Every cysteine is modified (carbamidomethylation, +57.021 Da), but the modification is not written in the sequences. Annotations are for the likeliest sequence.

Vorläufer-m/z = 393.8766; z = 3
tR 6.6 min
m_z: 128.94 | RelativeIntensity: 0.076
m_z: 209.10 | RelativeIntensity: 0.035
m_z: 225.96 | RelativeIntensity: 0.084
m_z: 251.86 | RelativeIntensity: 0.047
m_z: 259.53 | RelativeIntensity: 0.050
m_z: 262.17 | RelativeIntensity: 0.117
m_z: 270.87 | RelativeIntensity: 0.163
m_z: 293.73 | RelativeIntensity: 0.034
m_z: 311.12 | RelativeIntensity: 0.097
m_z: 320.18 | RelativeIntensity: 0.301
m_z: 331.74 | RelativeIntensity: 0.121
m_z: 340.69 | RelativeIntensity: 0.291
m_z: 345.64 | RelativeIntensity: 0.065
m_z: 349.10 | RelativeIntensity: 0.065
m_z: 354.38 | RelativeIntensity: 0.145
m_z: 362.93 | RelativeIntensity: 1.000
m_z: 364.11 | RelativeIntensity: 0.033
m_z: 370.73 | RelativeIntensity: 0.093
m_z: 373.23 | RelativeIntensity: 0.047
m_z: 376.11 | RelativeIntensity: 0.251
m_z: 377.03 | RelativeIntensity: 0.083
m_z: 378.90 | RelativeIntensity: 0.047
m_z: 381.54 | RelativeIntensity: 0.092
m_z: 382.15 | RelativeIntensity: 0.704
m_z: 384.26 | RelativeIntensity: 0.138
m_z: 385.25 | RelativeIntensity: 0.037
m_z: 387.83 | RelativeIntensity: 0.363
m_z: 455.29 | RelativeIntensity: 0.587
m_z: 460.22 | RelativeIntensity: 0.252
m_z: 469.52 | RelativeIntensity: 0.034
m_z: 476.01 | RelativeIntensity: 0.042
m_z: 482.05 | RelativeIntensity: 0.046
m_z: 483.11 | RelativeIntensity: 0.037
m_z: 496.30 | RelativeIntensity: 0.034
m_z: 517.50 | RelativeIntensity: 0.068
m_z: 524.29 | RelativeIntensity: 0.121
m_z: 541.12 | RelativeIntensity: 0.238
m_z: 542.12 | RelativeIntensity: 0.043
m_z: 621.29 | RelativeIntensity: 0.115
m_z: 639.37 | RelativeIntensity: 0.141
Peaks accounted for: y4 455.29, y6 639.37, b5 541.12, b7++ 362.93, b10++ 517.50, b5-H2O++ 262.17, b7-H2O++ 354.38, b6-NH3 or y6-H2O 621.29, prec-H2O+++ 387.83, b5 iso1 542.12
Potential peptides:
1. NKPSNPSPNPK: high
Mods: none
Elemental formula: C50H82N16O17
Monoisotopic mass: 1178.6044 Da
Precursor mass error: +3.0 ppm
Cleavages seen: 3 of 10
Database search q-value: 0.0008
Taxon: Trichococcus patagoniensis
Order not fixed by the main ion series: N1-N5, P6-S7, P8-P10

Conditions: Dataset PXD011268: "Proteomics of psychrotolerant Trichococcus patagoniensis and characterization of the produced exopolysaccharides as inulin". Source organism: Trichococcus patagoniensis. Sample details: strain: DSM 18806T; material: cells; treatment: growth at 0 °C; extract: French press lysate, in-gel tryptic digest; fraction: gel slice a. The sample was digested using trypsin. Run on LTQ Orbitrap, fragmented with CID. Expect fragment mass errors of up to 0.5 m/z.